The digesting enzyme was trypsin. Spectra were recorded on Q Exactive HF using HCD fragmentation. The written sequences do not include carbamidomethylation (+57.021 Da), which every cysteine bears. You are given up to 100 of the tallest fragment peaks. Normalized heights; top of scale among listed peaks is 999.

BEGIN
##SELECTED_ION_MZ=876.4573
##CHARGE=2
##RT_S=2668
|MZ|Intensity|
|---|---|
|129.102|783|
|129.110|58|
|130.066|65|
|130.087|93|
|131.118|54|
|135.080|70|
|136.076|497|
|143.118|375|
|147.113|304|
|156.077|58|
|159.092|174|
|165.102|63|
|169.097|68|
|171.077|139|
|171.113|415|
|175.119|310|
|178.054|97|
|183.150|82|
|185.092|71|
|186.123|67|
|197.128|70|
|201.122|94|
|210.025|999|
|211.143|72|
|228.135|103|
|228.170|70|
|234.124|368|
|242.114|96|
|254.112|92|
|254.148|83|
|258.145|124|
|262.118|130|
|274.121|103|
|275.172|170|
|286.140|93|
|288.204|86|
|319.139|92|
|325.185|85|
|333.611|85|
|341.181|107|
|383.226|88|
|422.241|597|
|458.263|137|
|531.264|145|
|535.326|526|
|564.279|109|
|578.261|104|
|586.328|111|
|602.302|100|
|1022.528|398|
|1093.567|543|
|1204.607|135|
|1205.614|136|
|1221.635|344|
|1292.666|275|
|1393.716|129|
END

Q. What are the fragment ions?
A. 147.113 y1 +K, 275.172 y3 +GA, 422.241 y4 +F, 535.326 y5 +I, 1022.528 y9, 1093.567 y10 +A, 1221.635 y11 +Q, 1292.666 y12 +A, 1393.716 y13 +T, 171.113 b2 +AV, 129.102 y1-H2O, 130.087 y1-NH3, 201.122 y2-NH3, 258.145 y3-NH3, 1204.607 y11-NH3, 254.148 b3-H2O, 341.181 b4-H2O, 143.118 a2, 1205.614 y11-NH3 M+1

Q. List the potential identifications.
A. AVTSTAQACDLVIFGAK
Match probability: 0.99

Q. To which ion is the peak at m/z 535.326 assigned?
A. For m/z 535.326, the assignment is y5: the last 5 residues (IFGAK), charge 1+.

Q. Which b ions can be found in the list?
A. b2.

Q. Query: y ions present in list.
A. y1, y3, y4, y5, y9, y10, y11, y12 and y13.